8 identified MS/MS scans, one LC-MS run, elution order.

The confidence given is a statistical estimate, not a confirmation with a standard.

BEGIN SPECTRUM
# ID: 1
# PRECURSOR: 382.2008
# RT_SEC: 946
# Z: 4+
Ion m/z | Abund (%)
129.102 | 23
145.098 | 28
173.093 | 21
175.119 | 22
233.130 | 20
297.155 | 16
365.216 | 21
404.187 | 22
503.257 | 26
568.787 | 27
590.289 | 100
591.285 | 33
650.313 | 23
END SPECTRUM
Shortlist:
1. KPYNSNRPHQQR via the M+1 peak (fairly high, 90%)
Formula: C64H101N25O19 | Share of listed intensity explained: 52% | Observed mass: 1524.774 Da (M+1 peak) | Order taken from the database: K1-P2, N6-Q11
Peak annotations: 175.119 (y1 +R), 568.787 (y9^2), 650.313 (y10^2 +Y), 503.257 (b4), 590.289 (b5 +S)

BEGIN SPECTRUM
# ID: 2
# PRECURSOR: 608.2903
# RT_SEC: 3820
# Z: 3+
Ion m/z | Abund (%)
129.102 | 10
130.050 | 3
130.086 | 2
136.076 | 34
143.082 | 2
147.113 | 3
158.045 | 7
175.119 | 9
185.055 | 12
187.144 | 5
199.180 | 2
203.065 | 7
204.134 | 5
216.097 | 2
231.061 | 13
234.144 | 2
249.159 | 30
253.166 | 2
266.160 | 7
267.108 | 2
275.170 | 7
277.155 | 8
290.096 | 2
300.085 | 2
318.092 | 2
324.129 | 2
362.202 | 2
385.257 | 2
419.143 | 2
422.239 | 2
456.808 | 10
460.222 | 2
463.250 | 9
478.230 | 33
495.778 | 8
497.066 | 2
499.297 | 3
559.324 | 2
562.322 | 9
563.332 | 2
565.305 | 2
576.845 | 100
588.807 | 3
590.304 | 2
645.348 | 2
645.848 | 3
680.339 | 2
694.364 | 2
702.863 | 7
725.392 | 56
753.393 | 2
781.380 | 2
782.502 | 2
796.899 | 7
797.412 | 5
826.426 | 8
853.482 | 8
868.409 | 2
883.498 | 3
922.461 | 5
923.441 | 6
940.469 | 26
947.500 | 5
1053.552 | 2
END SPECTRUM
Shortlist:
1. N(deam)DSTDLADHKPENPIR (high, 98%)
Formula: C75H119N23O30 | Share of listed intensity explained: 26% | Observed mass: 1821.849 Da | Order taken from the database: N1-D2, A7-D8, P11-E12, P14-I15
Peak annotations: 175.119 (y1 +R), 385.257 (y3 +PI), 499.297 (y4 +N), 725.392 (y6 +PE), 853.482 (y7 +K), 495.778 (y8^2 +H), 588.807 (y10^2 +AD), 645.348 (y11^2 +L), 702.863 (y12^2 +D), 753.393 (y13^2 +T), 796.899 (y14^2 +S), 231.061 (b2 +N(deam)D), 318.092 (b3 +S), 419.143 (b4 +T), 300.085 (b3-H2O), 203.065 (a2), 290.096 (a3), 324.129 (internal ADH), 645.848 (y11^2 iso1)

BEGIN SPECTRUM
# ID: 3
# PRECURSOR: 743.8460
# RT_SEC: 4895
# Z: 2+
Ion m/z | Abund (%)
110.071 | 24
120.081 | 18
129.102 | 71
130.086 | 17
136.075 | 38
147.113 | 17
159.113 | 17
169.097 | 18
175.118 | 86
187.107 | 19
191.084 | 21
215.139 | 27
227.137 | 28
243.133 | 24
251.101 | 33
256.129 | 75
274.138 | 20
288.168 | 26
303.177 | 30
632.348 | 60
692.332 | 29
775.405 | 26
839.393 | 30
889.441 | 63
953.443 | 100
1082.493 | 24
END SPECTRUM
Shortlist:
1. VSSMQNFEM(ox)IQR via the M+1 peak (high, 98%)
Formula: C61H100N18O21S2 | Share of listed intensity explained: 57% | Observed mass: 1485.677 Da (M+1 peak) | Order taken from the database: V1-S2, M4-Q5, E8-I10
Peak annotations: 175.118 (y1 +R), 303.177 (y2 +Q), 692.332 (y5 +EM(ox)I), 839.393 (y6 +F), 953.443 (y7 +N), 187.107 (b2 +VS), 274.138 (b3 +S), 775.405 (y6-CH4SO), 889.441 (y7-CH4SO), 169.097 (b2-H2O), 256.129 (b3-H2O), 159.113 (a2), 120.081 (imm. F)

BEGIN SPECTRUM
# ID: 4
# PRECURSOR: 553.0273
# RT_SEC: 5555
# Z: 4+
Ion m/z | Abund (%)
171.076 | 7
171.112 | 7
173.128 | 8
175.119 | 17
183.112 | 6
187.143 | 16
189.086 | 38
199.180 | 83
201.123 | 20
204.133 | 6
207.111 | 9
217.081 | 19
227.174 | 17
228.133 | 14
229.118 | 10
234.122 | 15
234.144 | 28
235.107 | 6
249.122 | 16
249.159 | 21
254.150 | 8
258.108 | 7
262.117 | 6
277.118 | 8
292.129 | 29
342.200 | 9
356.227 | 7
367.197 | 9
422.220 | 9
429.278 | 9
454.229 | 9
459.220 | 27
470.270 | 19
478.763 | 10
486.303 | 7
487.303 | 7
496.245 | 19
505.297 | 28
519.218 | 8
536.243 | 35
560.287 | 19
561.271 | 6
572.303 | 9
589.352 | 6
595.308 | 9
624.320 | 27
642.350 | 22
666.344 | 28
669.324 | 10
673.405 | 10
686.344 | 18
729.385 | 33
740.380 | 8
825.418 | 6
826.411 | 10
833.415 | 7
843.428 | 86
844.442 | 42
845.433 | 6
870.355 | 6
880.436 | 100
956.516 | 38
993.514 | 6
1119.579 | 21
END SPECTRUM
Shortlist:
1. SEK(gg)LNFEGAYINSHGTLSK (fairly high, 90%)
Formula: C96H149N27O33 | Share of listed intensity explained: 44% | Observed mass: 2208.080 Da | Order taken from the database: S1-E2, G8-A9, G15-L17, S18-K19
Peak annotations: 234.144 (y2 +SK), 505.297 (y5 +GTL), 642.350 (y6 +H), 729.385 (y7 +S), 843.428 (y8 +N), 422.220 (y8^2), 956.516 (y9 +I), 478.763 (y9^2), 1119.579 (y10 +Y), 560.287 (y10^2), 624.320 (y12^2 +GA), 217.081 (b2 +SE), 459.220 (b3 +K(gg)), 572.303 (b4 +L), 686.344 (b5 +N), 833.415 (b6 +F), 825.418 (y8-H2O), 826.411 (y8-NH3), 669.324 (b5-NH3), 189.086 (a2), 258.108 (internal EGA), 292.129 (internal GAY), 470.270 (internal K(gg)LN)

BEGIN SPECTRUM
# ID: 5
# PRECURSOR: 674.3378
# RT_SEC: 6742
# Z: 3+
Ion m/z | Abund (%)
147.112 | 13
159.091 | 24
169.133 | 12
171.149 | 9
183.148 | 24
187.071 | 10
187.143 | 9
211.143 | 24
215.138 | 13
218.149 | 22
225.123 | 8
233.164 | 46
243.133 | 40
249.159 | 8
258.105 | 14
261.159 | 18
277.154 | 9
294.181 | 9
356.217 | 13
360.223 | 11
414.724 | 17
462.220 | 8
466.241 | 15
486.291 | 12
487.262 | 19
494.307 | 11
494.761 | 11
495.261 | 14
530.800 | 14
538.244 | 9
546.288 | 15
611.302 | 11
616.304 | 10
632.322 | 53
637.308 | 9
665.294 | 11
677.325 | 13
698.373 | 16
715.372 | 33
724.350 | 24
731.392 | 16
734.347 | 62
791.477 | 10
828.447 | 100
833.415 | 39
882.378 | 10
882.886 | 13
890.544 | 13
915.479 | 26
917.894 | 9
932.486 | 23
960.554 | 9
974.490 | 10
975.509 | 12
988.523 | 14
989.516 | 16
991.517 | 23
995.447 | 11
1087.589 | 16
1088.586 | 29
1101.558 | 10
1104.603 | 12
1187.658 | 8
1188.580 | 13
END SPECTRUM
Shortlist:
1. LFNSEK(gg)SWSPVGLEDAK (fairly high, 90%)
Formula: C90H137N23O30 | Share of listed intensity explained: 36% | Observed mass: 2019.992 Da | Order taken from the database: L1-F2, N3-K6, G12-L13, E14-D15
Peak annotations: 147.112 (y1 +K), 218.149 (y2 +A), 462.220 (y4 +ED), 632.322 (y6 +GL), 731.392 (y7 +V), 828.447 (y8 +P), 414.724 (y8^2), 915.479 (y9 +S), 1101.558 (y10 +W), 1188.580 (y11 +S), 261.159 (b2 +LF), 833.415 (b6), 233.164 (a2), 611.302 (internal PVGLED), 159.091 (imm. W)

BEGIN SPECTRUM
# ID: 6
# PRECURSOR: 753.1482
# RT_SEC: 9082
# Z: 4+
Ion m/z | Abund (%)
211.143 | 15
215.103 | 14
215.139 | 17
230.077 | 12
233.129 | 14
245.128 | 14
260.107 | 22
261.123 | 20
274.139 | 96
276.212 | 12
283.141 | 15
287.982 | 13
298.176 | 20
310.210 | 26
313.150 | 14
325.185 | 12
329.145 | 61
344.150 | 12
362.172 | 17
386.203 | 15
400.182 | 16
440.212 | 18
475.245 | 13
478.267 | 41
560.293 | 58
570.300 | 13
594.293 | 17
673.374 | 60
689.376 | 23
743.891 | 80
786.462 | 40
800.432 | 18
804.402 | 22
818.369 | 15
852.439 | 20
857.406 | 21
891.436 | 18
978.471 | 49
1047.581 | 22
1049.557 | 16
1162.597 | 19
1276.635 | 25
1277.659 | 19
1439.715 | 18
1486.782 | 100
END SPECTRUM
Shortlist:
1. KKEFM(ox)ATPYTPVIPINDNFIITHFR via the M+1 peak (fairly high, 90%)
Formula: C141H214N34O37S | Share of listed intensity explained: 46% | Observed mass: 3008.564 Da (M+1 peak) | Order taken from the database: K1-T7, Y9-V12, P14-I15, N18-F19, T22-R25
Peak annotations: 560.293 (y4), 673.374 (y5 +I), 786.462 (y6 +I), 1047.581 (y8 +NF), 1162.597 (y9 +D), 1276.635 (y10 +N), 1486.782 (y12 +PI), 743.891 (y12^2), 800.432 (y13^2 +I), 852.439 (b7), 475.245 (b8^2 +P), 298.176 (internal TPV), 310.210 (internal PVI), 325.185 (internal PIN), 362.172 (internal TPY), 440.212 (internal PIND)

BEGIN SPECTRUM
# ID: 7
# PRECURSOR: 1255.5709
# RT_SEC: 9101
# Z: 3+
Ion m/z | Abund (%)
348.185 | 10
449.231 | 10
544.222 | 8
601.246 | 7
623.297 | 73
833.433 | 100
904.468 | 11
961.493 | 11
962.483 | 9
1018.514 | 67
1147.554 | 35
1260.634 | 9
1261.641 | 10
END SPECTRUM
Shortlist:
1. TVSWADDLESGLGAEDDLEQDEQLEGGAPISSTSNK via the M+1 peak (fairly high, 90%)
Formula: C156H243N41O67 | Share of listed intensity explained: 93% | Observed mass: 3763.691 Da (M+1 peak) | Order taken from the database: T1-Q23, P29-I30, S34-K36
Peak annotations: 348.185 (y3 +SNK), 449.231 (y4 +T), 623.297 (y6 +SS), 833.433 (y8 +PI), 904.468 (y9 +A), 961.493 (y10 +G), 1018.514 (y11 +G), 1147.554 (y12 +E), 1260.634 (y13 +L), 1261.641 (y13 iso1)

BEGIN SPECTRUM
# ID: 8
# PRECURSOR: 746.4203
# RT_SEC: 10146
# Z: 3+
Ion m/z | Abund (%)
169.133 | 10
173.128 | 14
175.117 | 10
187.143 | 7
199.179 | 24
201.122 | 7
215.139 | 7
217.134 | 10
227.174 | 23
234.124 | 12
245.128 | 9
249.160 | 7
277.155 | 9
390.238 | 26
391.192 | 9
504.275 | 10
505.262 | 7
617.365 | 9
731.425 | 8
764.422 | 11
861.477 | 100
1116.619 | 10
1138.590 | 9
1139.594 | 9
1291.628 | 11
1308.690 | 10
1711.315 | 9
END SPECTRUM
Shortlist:
1. ILYLLDPVGLNYPFLLSER via the M+2 peak (high, 99%)
Formula: C108H167N23O28 | Share of listed intensity explained: 83% | Observed mass: 2236.239 Da (M+2 peak) | Order taken from the database: L4-D6, P7-V8, G9-L10, N11-Y12, S17-E18
Peak annotations: 175.117 (y1 +R), 391.192 (y3 +SE), 504.275 (y4 +L), 617.365 (y5 +L), 764.422 (y6 +F), 861.477 (y7 +P), 1138.590 (y9 +NY), 1308.690 (y11 +GL), 227.174 (b2 +IL), 390.238 (b3 +Y), 731.425 (b6 +LLD), 199.179 (a2), 173.128 (internal LS-CO), 201.122 (internal LS), 217.134 (internal PF-CO), 245.128 (internal PF), 249.160 (internal LY-CO), 277.155 (internal LY), 505.262 (internal YLLD), 1139.594 (y9 iso1)

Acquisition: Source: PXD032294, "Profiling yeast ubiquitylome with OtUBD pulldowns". The sample comes from Saccharomyces cerevisiae. Conditions of this sample: material: whole cell lysate, affinity pulldown eluate; medium: YPD; time: mid-exponential phase. Cleavage enzyme: trypsin. Acquisition was done on Q Exactive.